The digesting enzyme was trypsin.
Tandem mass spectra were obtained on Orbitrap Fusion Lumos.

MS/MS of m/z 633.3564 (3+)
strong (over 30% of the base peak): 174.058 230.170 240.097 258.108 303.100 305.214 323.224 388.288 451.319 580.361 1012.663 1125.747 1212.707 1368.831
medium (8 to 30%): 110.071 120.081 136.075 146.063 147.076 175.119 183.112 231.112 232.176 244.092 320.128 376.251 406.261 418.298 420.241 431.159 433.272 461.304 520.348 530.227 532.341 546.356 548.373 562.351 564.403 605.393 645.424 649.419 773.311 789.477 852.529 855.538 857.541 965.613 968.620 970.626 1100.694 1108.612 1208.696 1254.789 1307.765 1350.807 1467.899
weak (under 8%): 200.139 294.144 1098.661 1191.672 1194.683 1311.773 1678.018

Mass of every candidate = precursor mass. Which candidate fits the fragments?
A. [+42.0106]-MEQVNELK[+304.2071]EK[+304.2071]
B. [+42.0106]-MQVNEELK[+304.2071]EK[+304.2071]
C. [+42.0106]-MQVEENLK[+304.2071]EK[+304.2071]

[+42.0106]-MEQVNELK[+304.2071]EK[+304.2071], choice A. Matching b and y ions: 12 for A, 7 for B and 8 for C.

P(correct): 0.99
Marked peaks: 146.063 -> a1, 174.058 -> b1, 303.100 -> b2, 305.214 -> whole tag, 431.159 -> b3, 451.319 -> y1, 530.227 -> b4, 562.351 -> y2-H2O, 580.361 -> y2, 773.311 -> b6, 789.477 -> y8-H2O²⁺, 1012.663 -> y3, 1125.747 -> y4, 1254.789 -> y5, 1368.831 -> y6, 1467.899 -> y7